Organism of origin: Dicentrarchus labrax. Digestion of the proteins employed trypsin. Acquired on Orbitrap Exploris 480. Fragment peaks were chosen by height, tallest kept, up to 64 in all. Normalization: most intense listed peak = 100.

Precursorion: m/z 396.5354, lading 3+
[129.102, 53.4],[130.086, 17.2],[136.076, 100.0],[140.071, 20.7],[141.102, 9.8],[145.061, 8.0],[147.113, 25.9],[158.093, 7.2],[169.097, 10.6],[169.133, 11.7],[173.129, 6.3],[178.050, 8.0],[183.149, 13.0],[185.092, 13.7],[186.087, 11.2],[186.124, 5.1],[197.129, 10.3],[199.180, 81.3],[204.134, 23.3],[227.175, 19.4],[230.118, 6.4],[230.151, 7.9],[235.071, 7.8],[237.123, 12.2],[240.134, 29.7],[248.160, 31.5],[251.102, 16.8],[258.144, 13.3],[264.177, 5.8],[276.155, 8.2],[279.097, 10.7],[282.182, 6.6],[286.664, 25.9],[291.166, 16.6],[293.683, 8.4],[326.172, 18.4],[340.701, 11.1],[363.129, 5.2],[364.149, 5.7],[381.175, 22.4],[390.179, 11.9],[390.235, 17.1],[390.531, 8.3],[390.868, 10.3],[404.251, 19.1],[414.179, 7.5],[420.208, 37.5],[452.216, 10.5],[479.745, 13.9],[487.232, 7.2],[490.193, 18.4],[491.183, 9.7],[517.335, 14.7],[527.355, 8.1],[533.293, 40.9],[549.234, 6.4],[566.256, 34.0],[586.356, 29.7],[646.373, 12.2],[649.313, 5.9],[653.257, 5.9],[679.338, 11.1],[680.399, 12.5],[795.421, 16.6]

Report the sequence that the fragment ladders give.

The neutral mass is 1186.584 Da for the 3+ precursor at m/z 396.5354.

y series, C-terminal end first, starting from the mass of water plus a proton (19.018):
y1 147.113: +128.095 = K
y2 276.155: +129.042 = E
y3 404.251: +128.096 = K
y4 517.335: +113.084 = L/I
y5 680.399: +163.064 = Y
y6 795.421: +115.022 = D
From the last y ion to the whole peptide (MH+): 392.17 = a gap, not read here

Result: {392.17}DYLKEK, incomplete where a mass is shown. Leu and Ile weigh the same, so both are written L.

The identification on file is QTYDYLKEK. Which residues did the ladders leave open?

Gap 392.17 -> QTY (392.170)
Total: 1186.587 Da calculated, 1186.584 Da from the precursor.

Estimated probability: 0.99
What each peak is: 129.102 y1-H2O | 130.086 y1-NH3 | 136.076 imm(Y) | 147.113 y1 | 258.144 y2-H2O | 276.155 y2 | 340.701 y5 2+ | 390.531 p-H2O 3+ | 390.868 p-NH3 3+ | 404.251 y3 | 479.745 y7 2+ | 490.193 b4-H2O | 491.183 b4-NH3 | 517.335 y4 | 653.257 b5-H2O | 680.399 y5 | 795.421 y6
Probably mixed in: TKC[+57.0215]PIPVVSGK (3+), giving 204.134 y2 | 230.151 b2 | 291.166 y3 | 390.179 b3 | 390.235 y4 | 487.232 b4 | 586.356 y6